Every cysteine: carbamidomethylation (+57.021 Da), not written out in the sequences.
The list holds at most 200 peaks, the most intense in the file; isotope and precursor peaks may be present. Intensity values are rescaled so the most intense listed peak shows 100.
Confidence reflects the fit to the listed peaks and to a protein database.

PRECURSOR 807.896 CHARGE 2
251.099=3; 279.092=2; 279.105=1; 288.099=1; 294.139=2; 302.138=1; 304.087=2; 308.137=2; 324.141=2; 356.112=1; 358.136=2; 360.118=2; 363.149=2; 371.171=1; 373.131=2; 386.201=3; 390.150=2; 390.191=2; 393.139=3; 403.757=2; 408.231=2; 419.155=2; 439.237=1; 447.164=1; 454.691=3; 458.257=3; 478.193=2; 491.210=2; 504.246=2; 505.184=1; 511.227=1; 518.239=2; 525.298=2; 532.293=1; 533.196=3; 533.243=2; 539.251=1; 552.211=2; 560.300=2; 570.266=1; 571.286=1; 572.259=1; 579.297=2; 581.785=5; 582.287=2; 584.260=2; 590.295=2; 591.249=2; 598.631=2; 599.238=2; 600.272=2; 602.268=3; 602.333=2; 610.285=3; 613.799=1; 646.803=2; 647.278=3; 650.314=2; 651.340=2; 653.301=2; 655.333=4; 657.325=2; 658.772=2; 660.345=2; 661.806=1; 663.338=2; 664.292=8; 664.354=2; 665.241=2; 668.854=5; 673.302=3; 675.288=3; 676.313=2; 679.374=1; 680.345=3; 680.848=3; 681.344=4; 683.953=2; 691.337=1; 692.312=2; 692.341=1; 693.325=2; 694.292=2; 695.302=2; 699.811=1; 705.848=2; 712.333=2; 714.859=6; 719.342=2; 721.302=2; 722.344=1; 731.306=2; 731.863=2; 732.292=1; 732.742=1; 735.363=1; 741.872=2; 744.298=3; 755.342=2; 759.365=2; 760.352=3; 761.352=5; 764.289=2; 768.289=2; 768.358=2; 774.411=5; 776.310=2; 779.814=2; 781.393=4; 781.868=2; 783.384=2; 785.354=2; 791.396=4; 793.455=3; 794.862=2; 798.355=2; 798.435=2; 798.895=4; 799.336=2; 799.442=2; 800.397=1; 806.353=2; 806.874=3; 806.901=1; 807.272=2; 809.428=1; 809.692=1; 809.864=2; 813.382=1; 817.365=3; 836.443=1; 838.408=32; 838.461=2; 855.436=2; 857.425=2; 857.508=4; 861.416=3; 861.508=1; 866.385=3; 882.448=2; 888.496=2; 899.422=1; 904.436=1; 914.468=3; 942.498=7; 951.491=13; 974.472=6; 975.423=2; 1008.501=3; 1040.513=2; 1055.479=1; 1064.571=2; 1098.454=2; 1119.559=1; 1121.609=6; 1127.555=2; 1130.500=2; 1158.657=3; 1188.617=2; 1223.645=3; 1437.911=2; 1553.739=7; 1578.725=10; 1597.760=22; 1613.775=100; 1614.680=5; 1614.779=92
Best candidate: DYNTGLIGTM[Oxidation]LICK
Confidence in the match: 99%
Not ruled out: nothing close
Mods: oxidation on M10
Theoretical neutral mass: 1613.7793 Da
Measured neutral mass: 1613.777 Da
Order taken from the database: D1-Y2, M10-K14
Labelled peaks:
251.099: a2
279.092: b2
386.201: NTGL internal
393.139: b3
533.196: b5-H2O
647.278: b6-NH3
660.345: y12-NH3^2
664.292: b6
668.854: y12^2
680.345: y5
741.872: y13-NH3^2
759.365: b7-H2O
760.352: b7-NH3
774.411: y7-CH4SO
781.393: y6
798.895: parent-H2O^2
817.365: b8-NH3
838.408: y7
951.491: y8
1064.571: y9
1121.609: y10
1158.657: y11-CH4SO
1614.779: parent

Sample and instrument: Proteolysis was carried out with trypsin. Instrument = timsTOF Pro.